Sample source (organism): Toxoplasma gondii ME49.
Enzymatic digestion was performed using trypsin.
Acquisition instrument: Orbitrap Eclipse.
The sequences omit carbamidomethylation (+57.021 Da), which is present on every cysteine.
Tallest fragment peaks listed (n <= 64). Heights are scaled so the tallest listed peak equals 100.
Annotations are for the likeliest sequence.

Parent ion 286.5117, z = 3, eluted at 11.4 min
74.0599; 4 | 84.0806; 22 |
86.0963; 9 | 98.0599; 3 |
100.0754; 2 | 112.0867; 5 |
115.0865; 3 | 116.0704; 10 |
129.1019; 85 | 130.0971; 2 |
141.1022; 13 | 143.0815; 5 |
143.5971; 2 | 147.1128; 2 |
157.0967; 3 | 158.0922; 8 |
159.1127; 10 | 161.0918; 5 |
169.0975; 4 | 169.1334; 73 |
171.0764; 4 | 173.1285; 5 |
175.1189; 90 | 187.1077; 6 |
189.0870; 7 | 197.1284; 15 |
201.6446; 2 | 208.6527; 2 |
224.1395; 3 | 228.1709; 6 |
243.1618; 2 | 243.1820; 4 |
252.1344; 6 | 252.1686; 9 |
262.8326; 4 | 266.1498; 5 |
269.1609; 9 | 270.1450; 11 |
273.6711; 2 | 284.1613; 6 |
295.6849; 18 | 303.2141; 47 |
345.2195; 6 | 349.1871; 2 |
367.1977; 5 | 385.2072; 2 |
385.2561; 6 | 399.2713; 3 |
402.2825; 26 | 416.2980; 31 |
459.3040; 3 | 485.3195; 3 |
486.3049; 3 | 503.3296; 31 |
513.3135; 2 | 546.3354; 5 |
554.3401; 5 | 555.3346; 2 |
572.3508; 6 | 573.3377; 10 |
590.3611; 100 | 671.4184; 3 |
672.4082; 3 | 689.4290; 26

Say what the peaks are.
74.0599 (imm T) | 84.0806 (imm K-NH3) | 112.0867 (imm R-NH3) | 141.1022 (a2) | 143.5971 (y2-NH3 2+) | 158.0922 (y1-NH3) | 159.1127 (int VS-CO) | 161.0918 (int ST-CO) | 169.0975 (b2) | 169.1334 (int PV-CO) | 171.0764 (int ST-H2O) | 175.1189 (y1) | 187.1077 (int VS) | 189.0870 (int ST) | 197.1284 (int PV) | 201.6446 (y3 2+) | 228.1709 (int VK) | 243.1618 (y4-H2O 2+) | 252.1686 (y4 2+) | 262.8326 (y7 3+) | 266.1498 (int PVS-H2O) | 284.1613 (int PVS) | 295.6849 (y5 2+) | 303.2141 (y2) | 345.2195 (y6 2+) | 385.2072 (int PVST) | 385.2561 (y3-NH3) | 402.2825 (y3) | 485.3195 (y4-H2O) | 486.3049 (y4-NH3) | 503.3296 (y4) | 572.3508 (y5-H2O) | 573.3377 (y5-NH3) | 590.3611 (y5) | 671.4184 (y6-H2O) | 672.4082 (y6-NH3) | 689.4290 (y6)

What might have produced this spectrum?
- APVSTVKR (almost certain, 99%)